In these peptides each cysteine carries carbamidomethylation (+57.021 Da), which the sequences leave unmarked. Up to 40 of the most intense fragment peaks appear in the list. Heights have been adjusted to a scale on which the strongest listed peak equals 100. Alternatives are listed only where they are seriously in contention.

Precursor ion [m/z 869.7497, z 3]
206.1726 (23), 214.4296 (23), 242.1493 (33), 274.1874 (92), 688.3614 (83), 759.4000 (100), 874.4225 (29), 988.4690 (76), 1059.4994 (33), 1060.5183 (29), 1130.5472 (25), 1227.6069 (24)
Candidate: GLATDGGEQRLEYSAANDAGEVEVR
Probability correct: 0.90
PTMs: none
Elemental formula: C107H171N33O43
Monoisotopic mass: 2606.2209 Da
Error: +2.5 ppm
Neutral mass: 2606.227 Da
Ion assignments: 242.1493 (b3), 274.1874 (y2), 688.3614 (y6), 759.4000 (y7), 874.4225 (y8), 988.4690 (y9), 1059.4994 (y10), 1130.5472 (y11), 1227.6069 (b12)

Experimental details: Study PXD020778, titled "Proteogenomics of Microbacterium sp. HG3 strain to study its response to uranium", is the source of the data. The sample is from Microbacterium sp. Proteins were separated by SDS-PAGE, gel bands were excised and digested with trypsin, and peptides were analysed by nanoLC-MS/MS with a 180-min gradient on a Q Exactive HF. The sample: strain: HG3. Protein cleavage by trypsin. Mass spectrometer used: Q Exactive HF.